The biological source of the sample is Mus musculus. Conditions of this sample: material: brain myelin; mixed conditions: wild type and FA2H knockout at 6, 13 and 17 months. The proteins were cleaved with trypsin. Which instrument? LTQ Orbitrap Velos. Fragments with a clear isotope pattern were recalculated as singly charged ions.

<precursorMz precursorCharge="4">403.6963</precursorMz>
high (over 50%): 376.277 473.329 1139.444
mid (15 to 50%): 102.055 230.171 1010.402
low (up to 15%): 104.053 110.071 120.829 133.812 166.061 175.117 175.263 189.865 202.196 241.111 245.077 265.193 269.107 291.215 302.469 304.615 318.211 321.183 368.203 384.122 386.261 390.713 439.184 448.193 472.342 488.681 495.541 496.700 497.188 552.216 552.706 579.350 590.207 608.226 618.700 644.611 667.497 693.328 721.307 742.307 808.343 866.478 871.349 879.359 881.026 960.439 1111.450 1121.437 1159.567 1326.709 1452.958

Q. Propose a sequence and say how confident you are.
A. MHDSHLSSDEPK(tmt) - very high

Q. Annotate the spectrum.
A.
Imm-E 102.06
Imm-M 104.05
Imm-H 110.07
whole tag 230.17
b_6+++ 241.11
internal DE 245.08
b_2 269.11
b_5++ 304.62
y_1 376.28
b_8-H2O++ 439.18
b_8++ 448.19
y_2 473.33
b_9-H2O++ 496.70
b_5 608.23
b_6 721.31
b_7 808.34
b_9 1010.40
a_10 1111.45
b_10-H2O 1121.44
b_10 1139.44

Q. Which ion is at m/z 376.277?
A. m/z 376.277 is due to y_1, that is, the last residue (K), charge 1+.